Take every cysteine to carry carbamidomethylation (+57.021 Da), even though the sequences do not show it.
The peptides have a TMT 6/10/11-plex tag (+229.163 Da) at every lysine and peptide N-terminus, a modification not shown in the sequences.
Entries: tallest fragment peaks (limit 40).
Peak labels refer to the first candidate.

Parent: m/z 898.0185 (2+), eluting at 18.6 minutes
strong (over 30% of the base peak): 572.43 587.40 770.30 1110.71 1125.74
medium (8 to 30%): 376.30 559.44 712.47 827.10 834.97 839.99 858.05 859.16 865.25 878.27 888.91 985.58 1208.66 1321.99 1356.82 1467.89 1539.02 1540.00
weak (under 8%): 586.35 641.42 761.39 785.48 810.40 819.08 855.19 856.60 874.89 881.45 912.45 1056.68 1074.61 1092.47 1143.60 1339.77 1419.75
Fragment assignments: 376.30 y1; 572.43 y3; 810.40 y5; 1208.66 y9; 587.40 b1; 785.48 b3; 856.60 b4; 985.58 b5; 1056.68 b6; 1419.75 b9; 641.42 y4-H3PO4; 712.47 y5-H3PO4; 912.45 y7-H3PO4; 1110.71 y9-H3PO4; 1125.74 b7-H3PO4; 559.44 a1; 888.91 precursor-H2O^2+
Putative peptide: KPTAEAS[Phospho]PVK, 98%
Elemental formula: C69[13C]12H139N15[15N]3O24P | Monoisotopic mass: 1794.0261 Da | Error: -2.0 ppm | Matched intensity: 59% | Bonds covered: 7 of 9 | Protein match: Uncharacterized protein C15orf39 (C15orf39, Q6ZRI6) | Taxon: Homo sapiens | Precursor neutral mass: 1794.022 Da

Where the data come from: organism=Homo sapiens. The protein sample was treated with trypsin for digestion. Instrument: Orbitrap Fusion Lumos (fragmentation by CID). Fragment m/z values are accurate only to about 0.5.